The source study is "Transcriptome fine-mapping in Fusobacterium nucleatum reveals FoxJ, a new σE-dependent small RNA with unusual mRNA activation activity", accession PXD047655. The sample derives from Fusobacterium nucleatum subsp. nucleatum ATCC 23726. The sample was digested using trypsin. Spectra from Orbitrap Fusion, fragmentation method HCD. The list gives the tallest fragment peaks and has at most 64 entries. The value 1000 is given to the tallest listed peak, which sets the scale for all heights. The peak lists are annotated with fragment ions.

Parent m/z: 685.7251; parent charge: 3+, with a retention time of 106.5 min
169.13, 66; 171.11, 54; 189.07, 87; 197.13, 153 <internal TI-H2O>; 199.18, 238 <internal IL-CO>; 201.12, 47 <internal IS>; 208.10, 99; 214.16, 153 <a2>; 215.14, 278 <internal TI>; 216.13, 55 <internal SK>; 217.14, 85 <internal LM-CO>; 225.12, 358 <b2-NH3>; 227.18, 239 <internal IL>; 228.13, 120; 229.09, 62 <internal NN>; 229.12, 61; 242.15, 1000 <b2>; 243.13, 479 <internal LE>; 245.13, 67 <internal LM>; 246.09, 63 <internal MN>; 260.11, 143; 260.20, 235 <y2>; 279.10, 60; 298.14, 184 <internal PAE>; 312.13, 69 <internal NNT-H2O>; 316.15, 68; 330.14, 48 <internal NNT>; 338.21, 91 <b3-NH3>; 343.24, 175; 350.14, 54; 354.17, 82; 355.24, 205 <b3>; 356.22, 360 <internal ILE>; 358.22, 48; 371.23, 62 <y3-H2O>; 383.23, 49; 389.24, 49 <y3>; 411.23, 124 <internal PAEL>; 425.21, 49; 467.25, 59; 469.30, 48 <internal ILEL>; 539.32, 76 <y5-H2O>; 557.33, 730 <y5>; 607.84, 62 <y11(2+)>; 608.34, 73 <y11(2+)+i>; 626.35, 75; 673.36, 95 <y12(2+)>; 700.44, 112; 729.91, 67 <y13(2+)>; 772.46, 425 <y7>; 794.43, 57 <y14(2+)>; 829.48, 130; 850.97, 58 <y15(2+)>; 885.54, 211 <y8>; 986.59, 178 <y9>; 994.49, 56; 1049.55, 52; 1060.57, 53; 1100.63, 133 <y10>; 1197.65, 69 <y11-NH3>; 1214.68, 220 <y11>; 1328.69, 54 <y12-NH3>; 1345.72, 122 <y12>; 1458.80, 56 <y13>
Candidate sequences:
1. IQILELMNNTISKPAELK 0.99
PTMs: none | Elemental formula: C91H159N23O28S | Monoisotopic mass: 2054.1446 Da | Backbone bonds with an ion: 13 of 17 | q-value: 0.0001 | Taxon: Fusobacterium nucleatum | Order taken from the database: I1-Q2, S12-K13, P14-A15, L17-K18